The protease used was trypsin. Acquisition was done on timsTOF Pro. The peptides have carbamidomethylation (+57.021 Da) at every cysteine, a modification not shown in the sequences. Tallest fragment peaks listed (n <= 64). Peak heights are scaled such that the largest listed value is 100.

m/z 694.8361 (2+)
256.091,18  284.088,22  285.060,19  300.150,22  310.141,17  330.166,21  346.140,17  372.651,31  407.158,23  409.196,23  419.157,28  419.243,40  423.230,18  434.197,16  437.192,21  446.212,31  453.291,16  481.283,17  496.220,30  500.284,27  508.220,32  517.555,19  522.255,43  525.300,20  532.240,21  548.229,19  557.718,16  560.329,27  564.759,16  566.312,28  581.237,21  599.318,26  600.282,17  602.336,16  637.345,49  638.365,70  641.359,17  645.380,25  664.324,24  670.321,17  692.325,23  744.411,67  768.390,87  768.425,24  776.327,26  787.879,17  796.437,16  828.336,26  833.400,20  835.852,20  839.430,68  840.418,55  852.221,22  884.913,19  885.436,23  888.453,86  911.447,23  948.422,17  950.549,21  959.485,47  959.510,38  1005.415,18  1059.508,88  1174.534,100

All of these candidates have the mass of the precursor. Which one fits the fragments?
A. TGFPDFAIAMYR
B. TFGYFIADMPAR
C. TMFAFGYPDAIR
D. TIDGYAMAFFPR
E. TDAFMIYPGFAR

D: TIDGYAMAFFPR.

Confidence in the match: very strong
Annotation:
y(3) +FPR 419.243
y(4) +F 566.312
y(5) +A 637.345
y(6) +M 768.390
y(7) +A 839.430
y(9) +GY 1059.508
y(10) +D 1174.534
b(3) +TID 330.166
b(5)-H2O 532.240
int. DGYA 407.158